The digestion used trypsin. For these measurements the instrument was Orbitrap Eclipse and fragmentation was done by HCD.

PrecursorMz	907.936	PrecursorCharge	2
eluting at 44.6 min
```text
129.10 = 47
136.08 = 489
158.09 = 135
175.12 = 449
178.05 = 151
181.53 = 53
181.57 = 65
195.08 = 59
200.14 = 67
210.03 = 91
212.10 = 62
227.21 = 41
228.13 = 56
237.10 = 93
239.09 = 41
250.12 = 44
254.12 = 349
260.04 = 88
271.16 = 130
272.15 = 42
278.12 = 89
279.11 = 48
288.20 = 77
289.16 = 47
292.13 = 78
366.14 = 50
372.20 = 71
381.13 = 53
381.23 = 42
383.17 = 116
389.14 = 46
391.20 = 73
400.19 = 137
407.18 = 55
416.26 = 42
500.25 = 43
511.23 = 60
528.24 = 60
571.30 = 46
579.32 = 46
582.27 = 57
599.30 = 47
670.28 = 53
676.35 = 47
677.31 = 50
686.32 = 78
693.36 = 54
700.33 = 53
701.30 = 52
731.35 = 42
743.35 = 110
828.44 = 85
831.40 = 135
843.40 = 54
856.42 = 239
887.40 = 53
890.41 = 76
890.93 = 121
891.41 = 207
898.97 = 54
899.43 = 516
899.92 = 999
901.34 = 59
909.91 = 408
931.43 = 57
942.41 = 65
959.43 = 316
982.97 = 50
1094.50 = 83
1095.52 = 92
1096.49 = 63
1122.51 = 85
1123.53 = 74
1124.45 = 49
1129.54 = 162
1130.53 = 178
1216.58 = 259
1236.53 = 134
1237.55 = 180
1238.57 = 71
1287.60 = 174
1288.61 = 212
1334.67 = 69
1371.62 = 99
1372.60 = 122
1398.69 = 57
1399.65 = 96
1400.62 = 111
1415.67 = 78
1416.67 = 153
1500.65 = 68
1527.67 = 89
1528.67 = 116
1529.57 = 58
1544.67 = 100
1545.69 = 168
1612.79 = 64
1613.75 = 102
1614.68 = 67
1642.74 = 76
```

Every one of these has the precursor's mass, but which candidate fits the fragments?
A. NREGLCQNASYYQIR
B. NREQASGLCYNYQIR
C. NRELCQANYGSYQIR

B, namely NREQASGLCYNYQIR. A count of matched b and y ions gives 8 for A, 19 for B and 8 for C.

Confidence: 0.99
Matched peaks: 136.08: Imm-Y, 158.09: y1-NH3, 175.12: y1, 254.12: b2-NH3, 288.20: y2, 372.20: a3, 383.17: b3-NH3, 400.19: b3, 416.26: y3, 500.25: a4, 511.23: b4-NH3, 528.24: b4, 571.30: a5, 579.32: y4, 582.27: b5-NH3, 599.30: b5, 676.35: y5-NH3, 686.32: b6, 693.36: y5, 743.35: b7, 856.42: b8, 899.43: p-NH3(2+), 899.92: p-NH3(2+) iso1, 942.41: b9-NH3, 959.43: b9, 1094.50: a10, 1122.51: b10, 1129.54: y9, 1130.53: y9 iso1, 1216.58: y10, 1236.53: b11, 1287.60: y11, 1288.61: y11 iso1, 1415.67: y12, 1527.67: b13, 1528.67: b13 iso1